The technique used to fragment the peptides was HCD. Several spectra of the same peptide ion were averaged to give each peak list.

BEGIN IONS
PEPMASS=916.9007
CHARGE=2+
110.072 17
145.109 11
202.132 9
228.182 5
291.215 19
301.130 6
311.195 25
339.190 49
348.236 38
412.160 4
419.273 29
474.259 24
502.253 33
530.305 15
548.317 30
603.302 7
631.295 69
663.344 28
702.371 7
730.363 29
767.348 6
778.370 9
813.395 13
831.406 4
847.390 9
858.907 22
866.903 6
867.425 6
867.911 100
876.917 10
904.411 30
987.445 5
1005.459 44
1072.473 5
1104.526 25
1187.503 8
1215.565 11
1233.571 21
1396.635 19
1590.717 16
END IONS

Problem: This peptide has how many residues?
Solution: 14 residues in total.

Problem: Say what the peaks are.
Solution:
y1: 291.215
y2: 348.236
y3: 419.273
y4: 548.317
y5: 663.344
y6: 778.370
b1: 202.132
b2: 339.190
b3: 502.253
b4: 631.295
b5: 730.363
b6: 831.406
y4-H2O: 530.305
y7-H3PO4: 847.390
y8-H3PO4: 904.411
y9-H3PO4: 1005.459
y10-H3PO4: 1104.526
y11-H3PO4: 1233.571
y12-H3PO4: 1396.635
y13-H3PO4^2: 767.348
b6-H2O: 813.395
b9-H3PO4: 1072.473
b10-H3PO4: 1187.503
a2: 311.195
a3: 474.259
a4: 603.302
a5: 702.371
p-H3PO4^2: 867.911
HY internal: 301.130
H immonium: 110.072
tag ion: 145.109

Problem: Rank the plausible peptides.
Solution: (+144.10)-GHYEVTGS(+79.97)DDEAGK(+144.10)
Certainty: 99%

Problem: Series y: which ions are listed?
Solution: y1, y2, y3, y4, y5 and y6.

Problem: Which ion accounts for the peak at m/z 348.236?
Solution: You are looking at y2 at m/z 348.236, which corresponds to the last 2 residues (GK), charge 1+.

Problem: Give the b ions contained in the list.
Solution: b1, b2, b3, b4, b5 and b6.